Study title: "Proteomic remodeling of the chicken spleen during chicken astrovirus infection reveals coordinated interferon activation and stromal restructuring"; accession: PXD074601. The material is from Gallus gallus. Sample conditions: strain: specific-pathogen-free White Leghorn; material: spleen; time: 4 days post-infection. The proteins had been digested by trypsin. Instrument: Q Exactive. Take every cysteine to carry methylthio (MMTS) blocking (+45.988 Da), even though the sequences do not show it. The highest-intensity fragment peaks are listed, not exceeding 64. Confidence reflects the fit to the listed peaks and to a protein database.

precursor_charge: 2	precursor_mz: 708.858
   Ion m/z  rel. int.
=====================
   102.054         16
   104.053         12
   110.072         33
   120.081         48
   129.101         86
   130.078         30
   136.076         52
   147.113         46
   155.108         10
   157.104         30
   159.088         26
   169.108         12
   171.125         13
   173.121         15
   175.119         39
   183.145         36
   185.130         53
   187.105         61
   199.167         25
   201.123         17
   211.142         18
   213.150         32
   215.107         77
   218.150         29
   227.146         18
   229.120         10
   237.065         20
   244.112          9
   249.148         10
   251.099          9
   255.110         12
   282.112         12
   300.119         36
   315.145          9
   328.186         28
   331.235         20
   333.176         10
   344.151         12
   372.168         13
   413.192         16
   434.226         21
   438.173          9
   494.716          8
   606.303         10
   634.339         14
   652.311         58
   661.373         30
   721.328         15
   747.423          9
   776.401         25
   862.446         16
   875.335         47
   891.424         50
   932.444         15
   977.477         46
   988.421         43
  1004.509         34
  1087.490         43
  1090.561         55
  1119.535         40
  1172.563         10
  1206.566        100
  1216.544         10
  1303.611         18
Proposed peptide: LPSDLDDMLIER
Confidence: firm
Alternatives: nothing close
PTMs: none
Bonds covered: 8 of 11
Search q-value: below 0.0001
Precursor neutral mass: 1415.701 Da
Residues the ladder does not order: M8-E11
Peak annotations:
mz,ion
175.12,y1
661.37,y5
776.40,y6
891.42,y7
1004.51,y8
1119.54,y9
1206.57,y10
1303.61,y11
652.31,y11++
211.14,b2
300.12,PSD internal
102.05,imm E
104.05,imm M